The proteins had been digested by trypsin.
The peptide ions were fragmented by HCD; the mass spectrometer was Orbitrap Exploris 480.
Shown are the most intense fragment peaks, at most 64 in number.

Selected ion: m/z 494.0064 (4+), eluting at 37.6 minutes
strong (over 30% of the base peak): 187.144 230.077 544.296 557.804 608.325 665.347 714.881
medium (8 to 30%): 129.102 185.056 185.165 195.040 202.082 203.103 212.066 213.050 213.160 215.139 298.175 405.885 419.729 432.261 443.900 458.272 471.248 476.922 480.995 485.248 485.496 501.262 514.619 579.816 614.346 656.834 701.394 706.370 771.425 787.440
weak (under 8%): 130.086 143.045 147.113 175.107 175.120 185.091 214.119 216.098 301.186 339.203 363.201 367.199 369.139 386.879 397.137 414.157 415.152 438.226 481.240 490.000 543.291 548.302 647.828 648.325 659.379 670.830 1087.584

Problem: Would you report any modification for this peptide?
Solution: None.

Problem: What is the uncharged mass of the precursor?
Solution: Neutral mass: 1971.996 Da; formula: (m/z − 1.00728) × 4.

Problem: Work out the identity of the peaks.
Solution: 175.120: y1; 432.261: y3; 659.379: y5; 787.440: y6; 458.272: y7++; 1087.584: y9; 544.296: y9++; 363.201: y9+++; 579.816: y10++; 386.879: y10+++; 608.325: y11++; 405.885: y11+++; 665.347: y12++; 443.900: y12+++; 714.881: y13++; 476.922: y13+++; 771.425: y14++; 514.619: y14+++; 548.302: y15+++; 230.077: b2; 656.834: y12-NH3++; 706.370: y13-NH3++; 212.066: b2-H2O; 213.050: b2-NH3; 202.082: a2; 175.107: internal TT-CO; 185.091: internal TT-H2O; 185.165: internal IV-CO; 187.144: internal TI-CO; 203.103: internal TT; 213.160: internal IV; 214.119: internal VN; 215.139: internal TI; 216.098: internal NT

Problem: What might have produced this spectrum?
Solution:
#1 DNTTIVNGAGDKQNIKER, probability 99%

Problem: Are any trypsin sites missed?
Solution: Yes: after K12 and K16 (2 in all).